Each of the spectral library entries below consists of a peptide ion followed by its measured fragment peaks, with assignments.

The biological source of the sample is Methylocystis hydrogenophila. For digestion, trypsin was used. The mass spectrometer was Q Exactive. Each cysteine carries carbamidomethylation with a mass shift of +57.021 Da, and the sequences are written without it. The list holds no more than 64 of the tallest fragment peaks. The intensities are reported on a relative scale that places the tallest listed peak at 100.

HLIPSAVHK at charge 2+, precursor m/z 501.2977
70.066	33	imm P
72.081	10	imm V
84.082	8	imm K-NH3
86.097	21	imm L/I
110.072	100	imm H
129.102	9	y1-H2O
130.086	6	y1-NH3
138.066	6	?
143.118	5	internal AV-CO
147.113	12	y1
156.077	6	?
171.113	4	internal AV
175.119	7	?
184.108	7	?
185.092	5	internal PS
195.075	9	?
201.124	6	?
212.103	26	?
213.087	14	?
223.155	39	a2
232.141	8	?
239.114	25	?
251.150	71	b2
263.138	6	?
266.161	14	y2-H2O
284.171	30	y2
292.093	10	?
303.177	8	?
310.102	10	?
326.171	6	?
327.130	9	?
336.155	9	?
346.224	35	b3-H2O
351.668	10	?
364.234	27	b3
365.667	13	?
387.188	9	?
395.192	6	?
401.185	12	?
404.225	15	?
423.186	6	?
428.245	5	b8++
437.253	6	y4-NH3
440.217	6	?
444.232	23	?
483.234	12	?
484.229	24	?
491.257	46	?
492.246	14	?
492.738	7	?
494.223	5	?
519.254	9	?
562.294	57	?
590.288	10	?
605.343	8	?
620.354	6	y6-H2O
635.318	4	?
638.363	44	y6
675.378	32	?
703.371	6	?
718.426	17	b7
751.446	36	y7
790.404	26	?
864.526	12	y8
Certainty: very high

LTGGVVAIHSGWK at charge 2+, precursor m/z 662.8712
110.072	11	imm H
120.081	10	?
125.108	8	?
129.103	28	y1-H2O
130.086	11	y1-NH3
136.076	17	?
142.123	21	?
147.113	25	y1
152.107	12	?
159.079	8	?
159.090	9	imm W
169.134	12	?
175.119	10	?
186.124	7	?
187.144	77	a2
197.129	13	b2-H2O
200.103	15	?
204.134	10	?
214.118	13	internal GGV
215.139	42	b2
216.098	18	internal TGG
217.081	10	?
228.098	24	?
246.108	40	?
254.150	19	b3-H2O
260.196	7	?
287.172	26	?
297.157	8	?
305.183	11	?
313.187	18	internal GGVV
315.167	34	internal TGGV
329.182	22	b4
332.109	16	?
341.182	10	?
390.211	8	y3
398.201	8	?
400.257	22	a5
410.239	8	b5-H2O
414.234	8	?
428.251	19	b5
449.251	14	y8++
476.273	12	?
477.245	28	y4
527.302	8	?
547.306	12	?
555.808	22	y11++
600.313	10	?
606.330	26	y12++
614.305	40	y5
618.335	36	?
707.375	9	?
727.389	28	y6
747.387	26	?
798.426	74	y7
879.482	7	y8-H2O
893.471	16	?
897.494	100	y8
910.450	25	?
967.473	93	?
996.558	12	y9
1053.577	11	y10
1080.556	16	?
1110.607	74	y11
1211.653	13	y12
Certainty: very high

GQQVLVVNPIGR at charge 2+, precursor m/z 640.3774
101.071	37	imm Q
110.072	9	?
120.081	36	?
129.066	8	?
129.102	17	?
136.076	8	?
141.066	4	?
147.113	5	?
169.061	18	b2-NH3
175.119	14	y1
185.164	4	?
186.087	38	b2
187.108	36	?
198.087	5	?
200.139	11	internal QV-CO
203.115	5	?
205.097	5	?
216.098	4	?
228.134	13	internal QV
232.140	6	y2
235.107	15	?
251.068	20	?
263.102	7	?
276.167	8	?
279.133	8	?
288.160	5	?
297.119	14	b3-NH3
314.146	51	b3
324.191	5	?
341.217	6	internal QVL
343.199	6	?
352.164	5	?
353.167	6	?
354.216	5	?
368.192	5	?
385.219	8	a4
396.188	7	b4-NH3
405.210	8	?
413.214	18	b4
426.223	4	?
436.206	8	?
442.277	19	y4
454.215	10	?
460.182	12	?
481.274	4	?
500.756	4	?
526.299	7	b5
538.832	11	?
545.267	6	?
556.320	29	y5
577.257	19	?
618.320	7	?
622.307	6	?
623.289	4	?
625.366	4	b6
655.388	56	y6
690.341	24	?
754.459	63	y7
803.425	7	?
847.359	5	?
867.541	100	y8
890.459	17	?
966.609	40	y9
1094.671	19	y10
Certainty: very high

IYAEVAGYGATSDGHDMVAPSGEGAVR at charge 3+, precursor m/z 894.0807
201.087	11	internal AE
235.108	8	internal YA
249.160	49	a2
277.154	38	b2
300.155	14	internal AEV
344.156	12	?
348.192	21	b3
364.150	19	internal YAE
368.192	7	?
402.245	10	y4
412.218	6	?
429.245	11	?
439.229	12	?
449.240	6	a4
457.240	14	?
463.218	14	internal YAEV
477.234	18	b4
531.285	7	y5
534.255	8	?
548.317	5	?
576.304	6	b5
618.322	9	?
665.354	21	?
665.855	61	?
672.331	8	?
691.824	5	y14++
701.377	5	?
772.394	68	y8
792.855	5	y16++
843.432	53	y9
843.877	6	?
879.401	6	?
907.410	33	y19++
931.525	5	?
932.522	7	?
942.499	15	y10
971.386	5	?
988.942	17	y20++
1008.443	5	y21-H2O++
1017.453	53	y21++
1043.967	7	y22-H2O++
1052.973	61	y22++
1073.541	15	y11
1098.515	6	?
1102.505	23	y23++
1117.640	5	?
1118.627	9	?
1167.027	10	y24++
1188.567	18	y12
1191.469	6	?
1202.549	24	y25++
1233.651	7	?
1262.510	14	?
1325.626	5	y13
1326.631	5	y13 iso1
1329.703	34	?
1330.703	100	?
1333.550	9	?
1382.653	12	y14
1458.766	6	?
1497.677	5	y15
1561.660	5	?
1584.710	7	y16
1685.756	5	y17
Certainty: very high

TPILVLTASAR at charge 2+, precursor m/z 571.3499
84.045	6	?
84.082	4	?
86.097	100	imm L/I
98.985	4	?
101.072	5	?
102.056	4	?
110.072	8	?
115.087	5	?
120.081	25	?
129.102	8	?
130.087	3	?
136.076	13	?
147.113	4	?
155.046	5	?
155.082	3	?
157.134	8	?
171.113	29	a2
172.072	4	?
173.129	4	?
175.119	13	y1
183.078	6	?
183.149	27	internal PI-CO
185.128	5	?
185.165	6	internal LV-CO
199.108	34	b2
199.181	10	internal IL-CO
211.144	23	internal PI
213.160	5	internal LV
226.119	6	?
227.176	10	internal IL
233.165	3	?
246.156	3	y2
294.181	12	b3-H2O
312.192	50	b3
324.228	17	internal PIL
333.188	6	y3
341.218	8	?
395.303	3	?
397.281	9	a4
402.246	4	?
404.225	10	y4
407.264	7	b4-H2O
413.711	5	?
414.207	3	?
422.219	11	?
423.297	6	internal PILV
425.276	29	b4
496.348	4	a5
505.273	36	y5
506.335	3	b5-H2O
520.826	10	y10++
524.344	9	b5
562.346	4	parent-H2O++
565.314	4	?
566.294	3	?
618.358	75	y6
712.379	4	?
713.363	5	?
717.425	94	y7
746.378	4	?
816.438	3	?
830.509	90	y8
843.427	11	?
943.595	33	y9
Certainty: very high

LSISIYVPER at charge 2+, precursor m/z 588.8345
84.045	2	imm E-H2O
84.081	2	?
86.097	100	imm L/I
102.055	3	imm E
110.072	6	?
120.081	14	?
129.102	4	?
130.087	2	?
136.076	8	imm Y
143.118	2	?
147.113	4	?
159.077	6	?
169.134	4	?
171.113	2	?
173.128	23	a2
175.119	13	y1
183.113	4	b2-H2O
185.165	5	?
187.072	4	?
199.181	3	?
201.123	29	b2
207.113	7	?
217.137	6	?
227.103	2	internal PE
245.131	5	?
261.091	2	?
270.145	4	internal SIS-H2O
277.155	2	internal IY
288.155	4	internal SIS
296.197	12	b3-H2O
314.207	2	b3
322.187	2	?
326.135	3	?
362.686	2	?
364.188	2	internal SIY
365.220	4	?
374.173	3	?
383.229	15	b4-H2O
384.188	7	y3-NH3
401.211	18	y3
448.710	3	?
459.245	4	?
500.283	12	y4
504.223	2	?
513.232	3	?
579.830	2	parent-H2O++
586.764	3	?
596.299	3	?
630.283	3	?
663.346	52	y5
718.358	2	?
724.364	3	?
734.412	4	?
776.430	20	y6
810.372	2	?
846.481	2	?
863.461	52	y7
881.417	5	?
896.409	3	?
976.545	10	y8
977.568	3	?
980.483	3	?
983.557	2	?
1063.579	9	y9
Certainty: very high